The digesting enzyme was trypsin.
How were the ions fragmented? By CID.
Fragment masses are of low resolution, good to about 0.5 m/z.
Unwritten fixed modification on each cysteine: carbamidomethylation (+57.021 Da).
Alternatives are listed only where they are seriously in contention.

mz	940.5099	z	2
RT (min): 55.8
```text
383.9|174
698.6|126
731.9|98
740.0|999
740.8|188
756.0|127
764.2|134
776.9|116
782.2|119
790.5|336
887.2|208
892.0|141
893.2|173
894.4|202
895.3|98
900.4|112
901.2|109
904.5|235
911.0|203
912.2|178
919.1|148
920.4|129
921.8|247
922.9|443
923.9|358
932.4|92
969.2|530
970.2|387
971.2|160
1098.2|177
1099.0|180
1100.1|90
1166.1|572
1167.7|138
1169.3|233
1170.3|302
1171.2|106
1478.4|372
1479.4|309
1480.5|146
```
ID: SQSVPLVAEPEPVLTSAR (weak, 60%)
Ions assigned: y9 = 969.2 | y10 = 1098.2 | y11 = 1169.3 | y14 = 1478.4 | y14++ = 740.0 | b8 = 782.2 | b9 = 911.0 | b4-H2O = 383.9 | b8-H2O = 764.2 | b9-H2O = 893.2 | y9 isotope = 970.2 | y14 isotope = 1479.4